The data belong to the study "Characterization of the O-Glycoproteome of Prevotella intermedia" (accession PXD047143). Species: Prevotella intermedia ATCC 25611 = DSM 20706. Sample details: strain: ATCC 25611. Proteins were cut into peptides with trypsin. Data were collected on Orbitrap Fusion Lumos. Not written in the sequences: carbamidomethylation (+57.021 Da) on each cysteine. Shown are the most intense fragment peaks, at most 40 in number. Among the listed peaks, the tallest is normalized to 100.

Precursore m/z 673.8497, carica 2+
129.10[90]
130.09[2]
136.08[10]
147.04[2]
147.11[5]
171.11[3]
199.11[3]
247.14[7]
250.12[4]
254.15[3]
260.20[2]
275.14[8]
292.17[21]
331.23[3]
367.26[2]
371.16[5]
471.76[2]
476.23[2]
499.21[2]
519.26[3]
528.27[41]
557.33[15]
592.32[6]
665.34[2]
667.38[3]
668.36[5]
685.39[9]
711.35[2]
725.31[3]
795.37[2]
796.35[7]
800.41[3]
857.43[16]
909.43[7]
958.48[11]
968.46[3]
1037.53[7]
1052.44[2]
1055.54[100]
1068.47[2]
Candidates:
1. YKPTGDQPEAIK (very high, 99%)
Modified residues: none
Formula: C60H95N15O20
Theoretical neutral mass: 1345.6878 Da
Precursor error: -2.2 ppm
Bonds covered: 10 of 11
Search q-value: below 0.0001
Observed mass: 1345.685 Da
Residues whose order the peaks leave open: P8-E9
Annotated peaks:
129.10[90] = y(1)-H2O
130.09[2] = y(1)-NH3
136.08[10] = imm(Y)
147.04[2] = n/a
147.11[5] = y(1)
171.11[3] = internal PT-CO
199.11[3] = internal PT
247.14[7] = n/a
250.12[4] = n/a
254.15[3] = n/a
260.20[2] = y(2)
275.14[8] = b(2)-NH3
292.17[21] = b(2)
331.23[3] = y(3)
367.26[2] = n/a
371.16[5] = internal PTGD
471.76[2] = n/a
476.23[2] = n/a
499.21[2] = internal PTGDQ
519.26[3] = y(10)-H2O++
528.27[41] = y(10)++
557.33[15] = y(5)
592.32[6] = y(11)++
665.34[2] = precursor-NH3++
667.38[3] = y(6)-H2O
668.36[5] = y(6)-NH3
685.39[9] = y(6)
711.35[2] = n/a
725.31[3] = n/a
795.37[2] = n/a
796.35[7] = n/a
800.41[3] = y(7)
857.43[16] = y(8)
909.43[7] = n/a
958.48[11] = y(9)
968.46[3] = n/a
1037.53[7] = y(10)-H2O
1052.44[2] = n/a
1055.54[100] = y(10)
1068.47[2] = n/a